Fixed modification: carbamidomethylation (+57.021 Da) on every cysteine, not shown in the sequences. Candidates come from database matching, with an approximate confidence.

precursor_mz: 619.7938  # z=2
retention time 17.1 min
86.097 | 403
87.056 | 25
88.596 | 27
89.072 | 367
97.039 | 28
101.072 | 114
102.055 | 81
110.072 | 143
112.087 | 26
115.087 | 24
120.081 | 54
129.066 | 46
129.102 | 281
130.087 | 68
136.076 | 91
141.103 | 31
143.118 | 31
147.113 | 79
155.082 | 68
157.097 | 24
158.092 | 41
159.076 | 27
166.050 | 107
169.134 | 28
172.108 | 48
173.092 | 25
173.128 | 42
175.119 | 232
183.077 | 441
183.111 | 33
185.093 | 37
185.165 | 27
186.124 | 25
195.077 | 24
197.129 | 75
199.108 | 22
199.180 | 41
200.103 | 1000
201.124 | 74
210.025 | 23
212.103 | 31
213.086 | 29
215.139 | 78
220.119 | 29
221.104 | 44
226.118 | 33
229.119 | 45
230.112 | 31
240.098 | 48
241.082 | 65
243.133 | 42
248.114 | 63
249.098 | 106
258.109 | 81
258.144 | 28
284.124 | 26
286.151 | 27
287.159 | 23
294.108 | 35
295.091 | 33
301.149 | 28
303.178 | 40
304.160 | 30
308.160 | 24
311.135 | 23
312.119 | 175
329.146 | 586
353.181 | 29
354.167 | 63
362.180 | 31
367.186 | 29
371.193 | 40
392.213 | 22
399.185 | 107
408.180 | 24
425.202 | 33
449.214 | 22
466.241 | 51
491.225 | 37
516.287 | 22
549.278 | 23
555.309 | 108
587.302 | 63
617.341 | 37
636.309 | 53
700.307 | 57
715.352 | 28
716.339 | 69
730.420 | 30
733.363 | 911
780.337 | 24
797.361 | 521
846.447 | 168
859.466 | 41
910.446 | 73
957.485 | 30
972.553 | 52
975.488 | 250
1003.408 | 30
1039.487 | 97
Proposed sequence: AQELPSM(+15.99)YQR
P(correct): 0.99
Not ruled out: none found
Elemental formula: C52H83N15O18S; Precursor mass error: -2.5 ppm; Bond coverage: 7 of 9; From protein: Prohibitin-2 (PHB2, Q99623); Residues: 114-123; Observed mass: 1237.573 Da; Order not fixed by the main ion series: A1-Q2, S6-M7
Assigned peaks:
| m/z | ion |
|---|---|
| 86.097 | Imm-L/I |
| 101.072 | Imm-Q |
| 102.055 | Imm-E |
| 112.087 | Imm-R-NH3 |
| 136.076 | Imm-Y |
| 157.097 | internal PS-CO |
| 158.092 | y1-NH3 |
| 172.108 | a2 |
| 175.119 | y1 |
| 183.077 | b2-NH3 |
| 185.093 | internal PS |
| 200.103 | b2 |
| 215.139 | internal EL-CO |
| 230.112 | internal QE-CO |
| 240.098 | internal QE-H2O |
| 243.133 | internal EL |
| 258.109 | internal QE |
| 286.151 | y2-NH3 |
| 301.149 | a3 |
| 303.178 | y2 |
| 311.135 | b3-H2O |
| 312.119 | b3-NH3 |
| 329.146 | b3 |
| 353.181 | internal QEL-H2O |
| 367.186 | y6-CH4SO^2+ |
| 371.193 | internal QEL |
| 399.185 | y6^2+ |
| 425.202 | b4-NH3 |
| 449.214 | y3-NH3 |
| 466.241 | y3 |
| 549.278 | y4-CH4SO |
| 636.309 | y5-CH4SO |
| 700.307 | y5 |
| 733.363 | y6-CH4SO |
| 780.337 | y6-NH3 |
| 797.361 | y6 |
| 846.447 | y7-CH4SO |
| 910.446 | y7 |
| 975.488 | y8-CH4SO |
| 1039.487 | y8 |

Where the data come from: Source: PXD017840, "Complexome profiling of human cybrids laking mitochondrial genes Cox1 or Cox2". Source organism: Homo sapiens. Recorded for this sample: run type: fraction series; strain: 143B osteosarcoma-derived cybrid; genotype: lacking mitochondrial MT-CO1 (Cox1); extract: blue-native gel slice, in-gel tryptic digest; fraction: 37. enzyme=trypsin. Acquired on Q Exactive with HCD.